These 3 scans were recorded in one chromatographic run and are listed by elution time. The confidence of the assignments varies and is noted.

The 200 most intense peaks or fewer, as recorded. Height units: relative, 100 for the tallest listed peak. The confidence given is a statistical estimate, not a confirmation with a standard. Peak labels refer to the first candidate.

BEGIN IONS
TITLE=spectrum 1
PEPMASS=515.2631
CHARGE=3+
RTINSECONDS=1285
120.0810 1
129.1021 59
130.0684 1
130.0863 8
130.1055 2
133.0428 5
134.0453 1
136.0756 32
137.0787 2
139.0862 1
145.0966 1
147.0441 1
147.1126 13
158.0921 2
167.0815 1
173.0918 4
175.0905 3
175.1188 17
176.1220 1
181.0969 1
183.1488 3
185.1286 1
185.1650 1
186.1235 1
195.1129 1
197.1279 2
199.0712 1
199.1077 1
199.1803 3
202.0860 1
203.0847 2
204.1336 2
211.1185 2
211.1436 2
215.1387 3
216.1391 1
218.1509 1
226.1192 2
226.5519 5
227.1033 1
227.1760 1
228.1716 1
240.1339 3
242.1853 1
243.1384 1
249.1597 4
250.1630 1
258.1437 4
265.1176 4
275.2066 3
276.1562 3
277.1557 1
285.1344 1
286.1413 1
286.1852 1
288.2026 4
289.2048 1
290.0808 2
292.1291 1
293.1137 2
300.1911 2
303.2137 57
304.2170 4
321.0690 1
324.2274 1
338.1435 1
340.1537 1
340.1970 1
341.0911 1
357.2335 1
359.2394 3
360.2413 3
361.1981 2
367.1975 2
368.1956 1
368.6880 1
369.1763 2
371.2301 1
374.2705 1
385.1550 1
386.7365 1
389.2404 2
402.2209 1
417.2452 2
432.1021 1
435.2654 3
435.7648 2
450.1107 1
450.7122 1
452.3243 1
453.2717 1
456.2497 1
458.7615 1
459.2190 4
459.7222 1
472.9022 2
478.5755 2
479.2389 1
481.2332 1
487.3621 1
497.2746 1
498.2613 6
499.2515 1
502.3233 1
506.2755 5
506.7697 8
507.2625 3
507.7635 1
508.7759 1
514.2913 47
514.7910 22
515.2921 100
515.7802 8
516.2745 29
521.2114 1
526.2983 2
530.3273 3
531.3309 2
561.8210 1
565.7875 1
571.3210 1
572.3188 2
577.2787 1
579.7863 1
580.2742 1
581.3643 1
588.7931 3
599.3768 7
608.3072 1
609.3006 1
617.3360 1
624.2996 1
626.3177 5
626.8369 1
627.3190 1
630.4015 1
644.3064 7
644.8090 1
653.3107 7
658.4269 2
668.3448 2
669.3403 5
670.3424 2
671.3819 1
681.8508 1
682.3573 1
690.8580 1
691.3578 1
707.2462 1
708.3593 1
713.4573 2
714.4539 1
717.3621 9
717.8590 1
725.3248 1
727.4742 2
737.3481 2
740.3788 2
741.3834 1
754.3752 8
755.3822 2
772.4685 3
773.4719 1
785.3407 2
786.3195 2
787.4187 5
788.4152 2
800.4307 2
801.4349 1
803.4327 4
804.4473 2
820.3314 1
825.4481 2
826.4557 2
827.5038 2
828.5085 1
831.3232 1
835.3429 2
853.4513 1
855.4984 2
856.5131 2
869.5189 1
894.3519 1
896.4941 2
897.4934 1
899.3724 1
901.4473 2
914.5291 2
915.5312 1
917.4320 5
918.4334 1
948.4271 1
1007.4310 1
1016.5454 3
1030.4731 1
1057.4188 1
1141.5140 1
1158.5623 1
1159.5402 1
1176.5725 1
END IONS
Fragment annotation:
y_1+ +K: 147.1126
y_2+ +K: 275.2066
y_3+ +V: 374.2705
y_4+ +L: 487.3621
y_6+ +PE: 713.4573
y_6++: 357.2335
y_7+ +N: 827.5038
y_8+ +S: 914.5291
y_9++ +H: 526.2983
y_10++ +A: 561.8210
y_12++ +EE: 690.8580
b_2+ +YE: 293.1137
b_7+: 831.3232
b_9+ +PE: 1057.4188
y_1-H2O+: 129.1021
y_1-NH3+: 130.0863
y_5-NH3+: 599.3768
y_5-NH3++: 300.1911
y_11-H2O++: 617.3360
y_12-H2O++: 681.8508
a_2+: 265.1176
Y immonium: 136.0756
y_1-H2O+ iso1: 130.1055
Y immonium iso1: 137.0787
y_12-H2O++ iso1: 682.3573
y_12++ iso1: 691.3578
y_7+ iso1: 828.5085
y_8+ iso1: 915.5312
Proposed peptides:
* YEEAHSNPELVKK (prob. 95%)

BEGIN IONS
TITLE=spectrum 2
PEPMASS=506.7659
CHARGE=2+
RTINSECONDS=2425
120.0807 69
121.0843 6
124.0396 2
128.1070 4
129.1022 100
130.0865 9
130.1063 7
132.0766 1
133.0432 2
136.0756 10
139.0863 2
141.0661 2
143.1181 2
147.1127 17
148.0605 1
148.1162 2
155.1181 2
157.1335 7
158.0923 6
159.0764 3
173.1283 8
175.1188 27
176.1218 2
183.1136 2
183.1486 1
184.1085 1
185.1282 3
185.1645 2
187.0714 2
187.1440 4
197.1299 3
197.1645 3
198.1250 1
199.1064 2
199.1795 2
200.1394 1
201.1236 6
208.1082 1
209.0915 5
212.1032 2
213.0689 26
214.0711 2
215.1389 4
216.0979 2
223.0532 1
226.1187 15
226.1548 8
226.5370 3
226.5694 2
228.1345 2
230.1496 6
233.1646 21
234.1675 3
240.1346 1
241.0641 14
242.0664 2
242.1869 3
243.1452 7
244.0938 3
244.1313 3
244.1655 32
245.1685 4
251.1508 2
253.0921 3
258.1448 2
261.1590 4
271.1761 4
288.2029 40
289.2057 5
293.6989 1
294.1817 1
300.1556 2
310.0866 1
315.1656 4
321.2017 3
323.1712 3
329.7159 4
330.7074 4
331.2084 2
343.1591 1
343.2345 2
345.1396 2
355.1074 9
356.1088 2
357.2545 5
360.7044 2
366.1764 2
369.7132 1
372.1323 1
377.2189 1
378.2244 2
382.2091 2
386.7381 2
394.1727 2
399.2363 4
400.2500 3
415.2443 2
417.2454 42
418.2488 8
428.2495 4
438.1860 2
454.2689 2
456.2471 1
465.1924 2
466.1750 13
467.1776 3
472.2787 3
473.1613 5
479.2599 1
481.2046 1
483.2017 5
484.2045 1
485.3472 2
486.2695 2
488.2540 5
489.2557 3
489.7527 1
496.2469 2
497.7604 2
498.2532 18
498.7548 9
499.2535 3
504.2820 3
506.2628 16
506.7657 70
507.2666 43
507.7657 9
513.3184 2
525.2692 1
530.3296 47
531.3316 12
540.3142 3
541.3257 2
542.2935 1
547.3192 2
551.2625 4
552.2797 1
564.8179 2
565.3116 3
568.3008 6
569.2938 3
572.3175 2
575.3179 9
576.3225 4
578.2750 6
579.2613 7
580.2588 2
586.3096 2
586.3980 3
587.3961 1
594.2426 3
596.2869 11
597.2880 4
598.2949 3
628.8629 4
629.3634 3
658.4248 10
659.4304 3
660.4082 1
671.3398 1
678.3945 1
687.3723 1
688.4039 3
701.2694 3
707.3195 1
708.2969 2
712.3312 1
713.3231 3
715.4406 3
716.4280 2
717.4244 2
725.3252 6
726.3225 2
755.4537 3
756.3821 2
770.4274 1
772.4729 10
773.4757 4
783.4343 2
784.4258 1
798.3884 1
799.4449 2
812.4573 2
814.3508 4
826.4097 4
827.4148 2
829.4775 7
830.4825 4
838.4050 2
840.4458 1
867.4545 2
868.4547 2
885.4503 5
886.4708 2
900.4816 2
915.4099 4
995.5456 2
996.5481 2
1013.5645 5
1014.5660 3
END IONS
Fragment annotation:
y_1+ +R: 175.1188
y_2+ +L: 288.2029
y_3+ +E: 417.2454
y_4+ +I: 530.3296
y_5+ +K: 658.4248
y_5++: 329.7159
y_6+ +N: 772.4729
y_6++: 386.7381
b_2+ +C[Pyro-carbamidomethyl]P: 241.0641
b_3+ +N: 355.1074
b_4+ +K: 483.2017
b_5+ +I: 596.2869
b_6+ +E: 725.3252
b_7+ +L: 838.4050
y_1-NH3+: 158.0923
y_2-NH3+: 271.1761
y_3-H2O+: 399.2363
y_5-NH3++: 321.2017
y_6-NH3++: 378.2244
b_2-H2O+: 223.0532
b_4-H2O+: 465.1924
b_4-NH3+: 466.1750
b_5-H2O+: 578.2750
b_5-NH3+: 579.2613
b_6-H2O+: 707.3195
b_6-NH3+: 708.2969
a_2+: 213.0689
precursor-H2O++: 497.7604
precursor-NH3++: 498.2532
precursor++: 506.7657
y_1+ iso1: 176.1218
a_2+ iso1: 214.0711
b_2+ iso1: 242.0664
y_2+ iso1: 289.2057
b_3+ iso1: 356.1088
y_3+ iso1: 418.2488
b_4-NH3+ iso1: 467.1776
b_4+ iso1: 484.2045
precursor-NH3++ iso1: 498.7548
precursor-NH3++ iso2: 499.2535
precursor++ iso1: 507.2666
precursor++ iso2: 507.7657
y_4+ iso1: 531.3316
b_5+ iso1: 597.2880
b_5+ iso2: 598.2949
y_5+ iso1: 659.4304
b_6+ iso1: 726.3225
y_6+ iso1: 773.4757
Proposed peptides:
* C[Pyro-carbamidomethyl]PNKIELR (prob. 75%)

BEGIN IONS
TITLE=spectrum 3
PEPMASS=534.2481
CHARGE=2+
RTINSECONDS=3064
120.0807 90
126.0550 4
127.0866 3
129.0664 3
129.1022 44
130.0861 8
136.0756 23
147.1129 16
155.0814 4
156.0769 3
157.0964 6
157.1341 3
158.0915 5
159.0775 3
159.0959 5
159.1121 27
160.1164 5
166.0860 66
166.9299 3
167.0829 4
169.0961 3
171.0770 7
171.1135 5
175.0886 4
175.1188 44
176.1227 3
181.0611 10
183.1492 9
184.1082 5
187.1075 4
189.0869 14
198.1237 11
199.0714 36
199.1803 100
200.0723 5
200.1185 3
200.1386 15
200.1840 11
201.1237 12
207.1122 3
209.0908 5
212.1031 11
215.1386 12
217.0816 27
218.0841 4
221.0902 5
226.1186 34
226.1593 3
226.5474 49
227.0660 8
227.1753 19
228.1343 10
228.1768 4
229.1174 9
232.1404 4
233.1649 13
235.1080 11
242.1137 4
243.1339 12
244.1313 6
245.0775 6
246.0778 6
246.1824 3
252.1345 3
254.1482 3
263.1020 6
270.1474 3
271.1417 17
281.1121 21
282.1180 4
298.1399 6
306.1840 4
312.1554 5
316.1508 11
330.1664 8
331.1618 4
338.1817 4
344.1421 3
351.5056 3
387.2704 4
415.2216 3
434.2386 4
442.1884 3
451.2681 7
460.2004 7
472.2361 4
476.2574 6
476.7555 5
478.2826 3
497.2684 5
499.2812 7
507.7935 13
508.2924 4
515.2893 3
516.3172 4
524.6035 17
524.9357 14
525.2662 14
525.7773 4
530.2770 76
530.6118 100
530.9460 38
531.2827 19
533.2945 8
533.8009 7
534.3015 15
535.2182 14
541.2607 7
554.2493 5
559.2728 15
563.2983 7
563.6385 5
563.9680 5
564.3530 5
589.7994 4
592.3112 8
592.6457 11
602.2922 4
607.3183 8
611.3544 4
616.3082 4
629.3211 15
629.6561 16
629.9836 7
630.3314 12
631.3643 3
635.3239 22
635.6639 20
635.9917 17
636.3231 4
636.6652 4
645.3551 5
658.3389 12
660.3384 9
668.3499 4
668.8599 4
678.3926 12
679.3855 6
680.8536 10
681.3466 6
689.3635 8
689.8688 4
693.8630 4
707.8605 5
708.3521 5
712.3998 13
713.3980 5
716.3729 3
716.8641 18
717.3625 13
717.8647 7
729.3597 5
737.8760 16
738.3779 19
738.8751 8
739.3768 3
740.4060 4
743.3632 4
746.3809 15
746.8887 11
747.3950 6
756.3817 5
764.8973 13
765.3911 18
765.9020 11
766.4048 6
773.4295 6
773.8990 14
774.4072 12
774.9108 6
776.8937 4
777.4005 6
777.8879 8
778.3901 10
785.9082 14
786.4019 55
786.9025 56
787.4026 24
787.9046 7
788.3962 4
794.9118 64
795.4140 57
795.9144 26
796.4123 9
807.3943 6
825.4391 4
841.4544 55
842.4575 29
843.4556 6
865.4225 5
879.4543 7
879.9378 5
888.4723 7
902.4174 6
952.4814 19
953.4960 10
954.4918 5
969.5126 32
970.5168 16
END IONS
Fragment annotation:
y_1+ +F: 166.0860
y_2+ +D: 281.1121
b_2+ +DK: 244.1313
b_3+ +S: 331.1618
b_4+ +E: 460.2004
b_5+ +V: 559.2728
b_6+ +V: 658.3389
b_8+ +ED: 902.4174
y_2-H2O+: 263.1020
b_2-H2O+: 226.1186
b_4-H2O+: 442.1884
b_5-H2O+: 541.2607
F immonium: 120.0807
y_2+ iso1: 282.1180
Proposed peptides:
* DKSEVVEDF (prob. 80%)

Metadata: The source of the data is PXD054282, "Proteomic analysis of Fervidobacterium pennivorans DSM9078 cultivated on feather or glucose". The origin of the sample is Fervidobacterium pennivorans DSM 9078. Conditions of this sample: strain: DSM 9078; genome: CP003260. The peptides result from digestion with trypsin. Data were collected on Orbitrap Exploris 480.